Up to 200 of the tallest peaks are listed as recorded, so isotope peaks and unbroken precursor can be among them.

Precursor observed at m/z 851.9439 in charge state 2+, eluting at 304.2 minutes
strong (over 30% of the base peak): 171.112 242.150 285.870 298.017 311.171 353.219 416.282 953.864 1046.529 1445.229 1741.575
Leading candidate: VAASISQGLADNC[Carbamidomethyl]VVAK (90%)
PTMs: carbamidomethylation on C13 | Chemical formula: C71H123N21O25S | Calculated mass: 1701.8720 Da | Protein: threonine--tRNA ligase (TRIADDRAFT_50865, B3S7Z1) | Observed mass: 1701.873 Da | Stretches of unproven order: V1-A2, S4-Q7, G8-C13, V14-K17
Ions assigned: {"416.282": "y4", "1046.529": "y10", "171.112": "b2", "242.150": "b3", "311.171": "b4-18"}

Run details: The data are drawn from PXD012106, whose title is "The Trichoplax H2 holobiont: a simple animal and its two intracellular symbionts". The sample analysed here came from Trichoplax sp. H2. The sample: material: whole animals. Proteins were cut into peptides with trypsin. Acquired on Q Exactive with HCD.